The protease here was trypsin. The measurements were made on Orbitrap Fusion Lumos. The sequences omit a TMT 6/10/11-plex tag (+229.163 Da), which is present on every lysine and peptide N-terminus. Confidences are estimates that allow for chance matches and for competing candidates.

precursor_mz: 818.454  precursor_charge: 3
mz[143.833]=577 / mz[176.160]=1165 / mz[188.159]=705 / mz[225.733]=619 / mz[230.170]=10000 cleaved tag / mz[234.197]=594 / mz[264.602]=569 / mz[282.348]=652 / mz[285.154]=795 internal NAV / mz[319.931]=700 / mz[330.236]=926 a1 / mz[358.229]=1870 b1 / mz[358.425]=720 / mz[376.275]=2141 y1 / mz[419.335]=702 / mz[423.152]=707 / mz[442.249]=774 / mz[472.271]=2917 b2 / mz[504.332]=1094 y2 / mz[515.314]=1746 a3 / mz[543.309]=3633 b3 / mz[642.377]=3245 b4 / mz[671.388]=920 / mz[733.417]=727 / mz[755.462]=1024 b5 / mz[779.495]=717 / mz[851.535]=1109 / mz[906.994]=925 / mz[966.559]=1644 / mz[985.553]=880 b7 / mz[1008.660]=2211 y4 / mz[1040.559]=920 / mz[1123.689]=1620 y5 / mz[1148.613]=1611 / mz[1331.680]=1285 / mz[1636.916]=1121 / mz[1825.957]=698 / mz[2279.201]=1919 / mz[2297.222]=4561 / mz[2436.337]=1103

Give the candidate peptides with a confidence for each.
{"QNAVLTEETDDFKQK": 0.99}

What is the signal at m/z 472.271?
m/z 472.271 = b2; the first 2 residues (QN), charge 1+.